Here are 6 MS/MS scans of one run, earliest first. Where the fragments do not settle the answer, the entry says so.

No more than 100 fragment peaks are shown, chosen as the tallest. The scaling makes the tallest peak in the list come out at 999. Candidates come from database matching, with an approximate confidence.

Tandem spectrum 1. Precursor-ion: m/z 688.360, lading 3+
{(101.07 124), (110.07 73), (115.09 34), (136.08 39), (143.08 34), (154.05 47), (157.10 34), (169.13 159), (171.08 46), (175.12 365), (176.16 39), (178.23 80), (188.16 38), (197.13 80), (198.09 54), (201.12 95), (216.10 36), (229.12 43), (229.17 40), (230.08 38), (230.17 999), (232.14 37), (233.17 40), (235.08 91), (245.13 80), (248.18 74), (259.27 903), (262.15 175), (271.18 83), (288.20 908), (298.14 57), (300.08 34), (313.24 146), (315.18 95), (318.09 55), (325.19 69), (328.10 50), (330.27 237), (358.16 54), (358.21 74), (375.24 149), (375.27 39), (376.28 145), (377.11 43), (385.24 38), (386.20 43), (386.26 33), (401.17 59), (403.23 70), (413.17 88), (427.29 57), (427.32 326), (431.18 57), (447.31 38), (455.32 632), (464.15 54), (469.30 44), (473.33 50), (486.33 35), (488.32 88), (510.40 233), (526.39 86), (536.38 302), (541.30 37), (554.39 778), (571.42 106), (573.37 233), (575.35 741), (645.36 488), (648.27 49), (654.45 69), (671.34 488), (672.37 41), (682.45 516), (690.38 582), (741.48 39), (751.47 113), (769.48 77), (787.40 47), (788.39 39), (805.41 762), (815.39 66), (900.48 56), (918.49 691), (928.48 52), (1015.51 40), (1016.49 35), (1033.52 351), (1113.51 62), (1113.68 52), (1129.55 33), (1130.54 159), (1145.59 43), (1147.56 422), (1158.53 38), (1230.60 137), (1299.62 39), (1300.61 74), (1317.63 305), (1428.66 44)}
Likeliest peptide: K(+229.16)PVQSM(+15.99)NDIDDSIISR, 99%
PTMs: a TMT 6/10/11-plex tag on K1 and oxidation on M6; Bond coverage: 14 of 15; Order taken from the database: K1-P2
Matched peaks: intact tag = 230.17, b3 = 554.39, y7 = 805.41, y5 = 575.35, y8 = 918.49, b2 = 455.32, y6 = 690.38, b4 = 682.45, y10 = 1147.56, y1 = 175.12, y9 = 1033.52, a2 = 427.32, y12-CH4SO = 1317.63, b3-H2O = 536.38, a1 = 330.27, y2 = 262.15, int PV-CO = 169.13, y10-NH3 = 1130.54, y3 = 375.24, y11-CH4SO = 1230.60, immonium Q = 101.07, b5-H2O = 751.47, int SI = 201.12, int SM(+15.99) = 235.08, y4 = 488.32, a3 = 526.39, y2-NH3 = 245.13, int PV = 197.13, b5 = 769.48, y3-NH3 = 358.21, a4 = 654.45, int PVQ = 325.19, int IDDS = 431.18, y8-H2O = 900.48, int DDS = 318.09, int QS-H2O = 198.09, int SM(+15.99)ND = 464.15, y7-H2O = 787.40, b8 = 1145.59, int DI = 229.12, int M(+15.99)ND = 377.11, y6-H2O = 672.37, y9-H2O = 1015.51, b12²⁺ = 788.39, a5 = 741.48, b5²⁺ = 385.24, int ND = 230.08, int QS = 216.10, y9-NH3 = 1016.49, int DDS-H2O = 300.08, y10-H2O = 1129.55

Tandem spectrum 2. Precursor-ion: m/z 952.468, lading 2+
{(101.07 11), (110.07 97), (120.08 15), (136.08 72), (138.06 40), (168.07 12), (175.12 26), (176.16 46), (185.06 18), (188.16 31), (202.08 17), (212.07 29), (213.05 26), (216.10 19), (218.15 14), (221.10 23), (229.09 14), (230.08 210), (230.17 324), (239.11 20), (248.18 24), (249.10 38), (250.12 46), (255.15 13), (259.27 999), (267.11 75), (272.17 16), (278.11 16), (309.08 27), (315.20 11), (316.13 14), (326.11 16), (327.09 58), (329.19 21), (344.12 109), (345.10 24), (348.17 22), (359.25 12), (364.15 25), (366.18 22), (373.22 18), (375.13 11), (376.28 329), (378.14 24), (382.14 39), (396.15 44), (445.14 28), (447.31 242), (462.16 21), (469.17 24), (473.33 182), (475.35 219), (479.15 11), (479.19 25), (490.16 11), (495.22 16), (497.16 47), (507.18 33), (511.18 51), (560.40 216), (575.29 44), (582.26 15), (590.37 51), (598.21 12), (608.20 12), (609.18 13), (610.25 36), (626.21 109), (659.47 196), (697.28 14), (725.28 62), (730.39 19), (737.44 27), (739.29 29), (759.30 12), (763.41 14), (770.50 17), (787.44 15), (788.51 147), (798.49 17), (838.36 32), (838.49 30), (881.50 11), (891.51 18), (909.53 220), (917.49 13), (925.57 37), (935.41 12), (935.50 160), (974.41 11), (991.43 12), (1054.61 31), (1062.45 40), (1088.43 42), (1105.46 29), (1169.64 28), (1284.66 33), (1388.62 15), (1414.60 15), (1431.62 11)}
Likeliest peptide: DNNYLDDEHEVIAK(+229.16), 99%
PTMs: a TMT 6/10/11-plex tag on K14; Bond coverage: 12 of 13; Order taken from the database: D1-N2
Matched peaks: y1 = 376.28, intact tag = 230.17, y2 = 447.31, y3 = 560.40, b2 = 230.08, y4 = 659.47, y5 = 788.51, b3 = 344.12, immonium H = 110.07, immonium Y = 136.08, b3-NH3 = 327.09, int DEHE = 511.18, int DDEH = 497.16, int EHE = 396.15, int DEH = 382.14, y6 = 925.57, b4 = 507.18, y9 = 1284.66, y7 = 1054.61, b2-H2O = 212.07, y8 = 1169.64, b2-NH3 = 213.05, a4 = 479.19, int EHE-H2O = 378.14, int HEV-H2O = 348.17, int HEV = 366.18, y5-H2O = 770.50, a2 = 202.08, b3-H2O = 326.11, int EHEV = 495.22, a3 = 316.13, y1-NH3 = 359.25, b4-NH3 = 490.16

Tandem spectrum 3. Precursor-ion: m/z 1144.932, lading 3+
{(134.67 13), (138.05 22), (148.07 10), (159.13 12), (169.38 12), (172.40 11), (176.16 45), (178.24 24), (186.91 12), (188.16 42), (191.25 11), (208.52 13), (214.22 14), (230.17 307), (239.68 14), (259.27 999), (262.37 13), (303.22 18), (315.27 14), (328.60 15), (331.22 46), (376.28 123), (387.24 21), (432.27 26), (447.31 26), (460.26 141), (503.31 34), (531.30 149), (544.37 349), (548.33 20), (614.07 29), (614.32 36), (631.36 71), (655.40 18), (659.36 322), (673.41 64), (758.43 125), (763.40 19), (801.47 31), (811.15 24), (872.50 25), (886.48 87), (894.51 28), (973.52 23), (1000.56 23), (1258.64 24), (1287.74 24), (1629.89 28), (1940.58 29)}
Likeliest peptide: (+229.16)-TEAQVQSTAEAGQDVAK(+229.16)EEQAQEPAK(+229.16) picked at isotope +2, 80% or (+229.16)-TEAQVQSTAEAGQ(+0.98)DVAK(+229.16)EEQAQEPAK(+229.16) picked at isotope +1, 15%
The extra dalton could be deamidation or an isotope peak.
Matched peaks (best match): y3 = 544.37, b4 = 659.36, intact tag = 230.17, b3 = 531.30, b2 = 460.26, b5 = 758.43, y1 = 376.28, b6 = 886.48, a4 = 631.36, y4 = 673.41, b1 = 331.22, a3 = 503.31, y5 = 801.47, y2 = 447.31, a2 = 432.27, y6 = 872.50, y9 = 1258.64, b7 = 973.52, y7 = 1000.56, a1 = 303.22, y4-H2O = 655.40

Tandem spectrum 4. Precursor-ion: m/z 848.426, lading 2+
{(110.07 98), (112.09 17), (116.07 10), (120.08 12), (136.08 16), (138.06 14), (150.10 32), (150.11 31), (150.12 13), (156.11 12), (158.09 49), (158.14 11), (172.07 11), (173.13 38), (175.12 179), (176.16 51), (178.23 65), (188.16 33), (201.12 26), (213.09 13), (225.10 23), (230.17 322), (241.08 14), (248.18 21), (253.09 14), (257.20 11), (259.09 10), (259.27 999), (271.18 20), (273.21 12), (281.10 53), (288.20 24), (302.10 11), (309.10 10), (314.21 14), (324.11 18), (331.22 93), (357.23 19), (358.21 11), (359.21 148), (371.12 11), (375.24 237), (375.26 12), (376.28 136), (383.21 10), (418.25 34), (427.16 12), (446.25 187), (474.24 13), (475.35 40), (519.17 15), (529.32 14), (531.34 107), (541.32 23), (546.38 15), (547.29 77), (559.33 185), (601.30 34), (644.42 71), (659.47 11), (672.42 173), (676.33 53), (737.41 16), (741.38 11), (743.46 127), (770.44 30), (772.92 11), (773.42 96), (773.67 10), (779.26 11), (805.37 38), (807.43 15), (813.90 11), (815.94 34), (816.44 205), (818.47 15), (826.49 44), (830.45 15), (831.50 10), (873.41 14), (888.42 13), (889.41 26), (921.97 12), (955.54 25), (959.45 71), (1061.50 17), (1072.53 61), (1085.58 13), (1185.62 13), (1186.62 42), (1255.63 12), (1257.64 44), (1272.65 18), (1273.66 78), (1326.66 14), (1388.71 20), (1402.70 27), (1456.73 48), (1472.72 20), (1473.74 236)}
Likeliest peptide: (+229.16)-ESLIAM(+15.99)EEGDSLR picked at isotope +1, 99%
PTMs: a TMT 6/10/11-plex tag on the N-terminus and oxidation on M6; Bond coverage: 11 of 12; Order taken from the database: G9-D10
Matched peaks: intact tag = 230.17, y3 = 375.24, parent-CH4SO²⁺ iso1 = 816.44, b2 = 446.25, b3 = 559.33, y1 = 175.12, b4 = 672.42, b1 = 359.21, b5 = 743.46, a3 = 531.34, a1 = 331.22, y12-CH4SO iso1 = 1273.66, y5 = 547.29, y9-CH4SO = 959.45, a4 = 644.42, y10-CH4SO = 1072.53, y6 = 676.33, y1-NH3 = 158.09, b6-CH4SO = 826.49, y11-CH4SO iso1 = 1186.62, y7 = 805.37, parent-CH4SO²⁺ = 815.94, a2 = 418.25, y8-CH4SO iso1 = 889.41, b7-CH4SO = 955.54, y2 = 288.20, b3-H2O = 541.32, y2-NH3 = 271.18, y3-H2O = 357.23, y12-CH4SO = 1272.65, immonium R-NH3 = 112.09, int SLI = 314.21, y8-CH4SO = 888.42, y11-CH4SO = 1185.62, y3-NH3 = 358.21, int EGD = 302.10

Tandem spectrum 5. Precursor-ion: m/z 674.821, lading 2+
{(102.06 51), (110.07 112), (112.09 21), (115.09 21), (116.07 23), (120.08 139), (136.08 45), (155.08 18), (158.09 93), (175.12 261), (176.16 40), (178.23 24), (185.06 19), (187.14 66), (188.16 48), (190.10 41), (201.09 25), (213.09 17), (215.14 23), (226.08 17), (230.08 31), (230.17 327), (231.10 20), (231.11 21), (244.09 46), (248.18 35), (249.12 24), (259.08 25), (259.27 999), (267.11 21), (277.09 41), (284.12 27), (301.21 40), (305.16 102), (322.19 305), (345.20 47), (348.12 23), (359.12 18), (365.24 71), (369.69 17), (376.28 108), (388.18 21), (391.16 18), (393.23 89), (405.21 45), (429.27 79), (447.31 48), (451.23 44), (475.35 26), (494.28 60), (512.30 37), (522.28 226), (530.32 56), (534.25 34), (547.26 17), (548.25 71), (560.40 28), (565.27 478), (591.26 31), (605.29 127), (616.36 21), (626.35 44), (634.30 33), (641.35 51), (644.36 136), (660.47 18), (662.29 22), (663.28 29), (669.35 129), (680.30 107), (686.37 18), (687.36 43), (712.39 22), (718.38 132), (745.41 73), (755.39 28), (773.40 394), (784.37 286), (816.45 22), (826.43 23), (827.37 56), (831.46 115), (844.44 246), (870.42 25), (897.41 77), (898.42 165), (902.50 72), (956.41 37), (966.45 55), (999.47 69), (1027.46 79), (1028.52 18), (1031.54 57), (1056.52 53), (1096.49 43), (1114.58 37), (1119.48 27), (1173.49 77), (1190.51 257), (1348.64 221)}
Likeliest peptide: (+229.16)-YEFN(+0.98)NEFR, 99%
PTMs: a TMT 6/10/11-plex tag on the N-terminus and deamidation on N4; Bond coverage: 7 of 7; Order taken from the database: none
Matched peaks: y4 = 565.27, intact tag = 230.17, y2 = 322.19, b4 = 784.37, y1 = 175.12, b2 = 522.28, parent = 1348.64, b5 = 898.42, immonium F = 120.08, b3 = 669.35, y5 = 680.30, y2-NH3 = 305.16, y1-NH3 = 158.09, b1 = 393.23, b6 = 1027.46, a1 = 365.24, y4-NH3 = 548.25, a6 = 999.47, a2 = 494.28, y6 = 827.37, immonium E = 102.06, a3 = 641.35, immonium Y = 136.08, y3 = 451.23, y7 = 956.41, y5-NH3 = 663.28, a5 = 870.42, y5-H2O = 662.29, immonium R-NH3 = 112.09, int N(+0.98)NE = 359.12, int NEF = 391.16, y4-H2O = 547.26

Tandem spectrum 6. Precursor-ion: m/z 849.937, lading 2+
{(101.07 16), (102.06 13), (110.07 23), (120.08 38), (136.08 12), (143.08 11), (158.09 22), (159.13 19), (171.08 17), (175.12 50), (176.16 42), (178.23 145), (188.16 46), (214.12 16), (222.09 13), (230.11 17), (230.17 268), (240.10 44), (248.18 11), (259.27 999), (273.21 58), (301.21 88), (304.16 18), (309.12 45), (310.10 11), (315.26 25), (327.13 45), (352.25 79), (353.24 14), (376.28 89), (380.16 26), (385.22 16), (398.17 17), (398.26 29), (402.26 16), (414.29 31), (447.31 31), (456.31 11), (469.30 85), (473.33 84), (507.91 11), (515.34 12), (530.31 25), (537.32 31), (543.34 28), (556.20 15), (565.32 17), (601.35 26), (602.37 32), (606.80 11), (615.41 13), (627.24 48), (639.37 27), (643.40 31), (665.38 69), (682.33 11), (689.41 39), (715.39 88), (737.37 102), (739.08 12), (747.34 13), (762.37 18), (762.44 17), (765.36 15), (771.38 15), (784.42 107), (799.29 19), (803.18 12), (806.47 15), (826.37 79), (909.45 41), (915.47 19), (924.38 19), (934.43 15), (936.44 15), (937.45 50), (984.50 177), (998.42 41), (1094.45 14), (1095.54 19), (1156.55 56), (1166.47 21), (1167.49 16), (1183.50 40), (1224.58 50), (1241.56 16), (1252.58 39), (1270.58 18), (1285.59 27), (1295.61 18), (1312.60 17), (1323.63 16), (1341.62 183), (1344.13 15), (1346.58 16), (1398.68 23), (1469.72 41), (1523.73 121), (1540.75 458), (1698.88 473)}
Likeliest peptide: (+229.16)-ALEGDAEWEAK(+229.16), carrying a sodium ion in place of a proton (+21.982 Da) at an undetermined site, 90%
Matched peaks: parent = 1698.88, intact tag = 230.17, y6 = 984.50, y4 = 784.42, y1 = 376.28, b1 = 301.21, b5 = 715.39, a1 = 273.21, y8 = 1156.55, a9 = 1224.58, b9 = 1252.58, y2 = 447.31, b2 = 414.29, b3 = 543.34, y9 = 1285.59, y10 = 1398.68, b7 = 915.47, immonium E = 102.06, a3 = 515.34

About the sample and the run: Sample: Bacillus subtilis PY79. Spores lysed in 8 M urea, reduced with TCEP, alkylated with chloroacetamide, digested with LysC and trypsin, C18 desalted, TMT10plex labelled, high-pH reversed-phase fractionated into 8 fractions; nano-UPLC C18 with Orbitrap Fusion Lumos HCD data-dependent acquisition. Recorded for this sample: strain: PY79; material: mature spores; extract: high pH reversed-phase peptide fraction; fraction: 1. Digested with trypsin.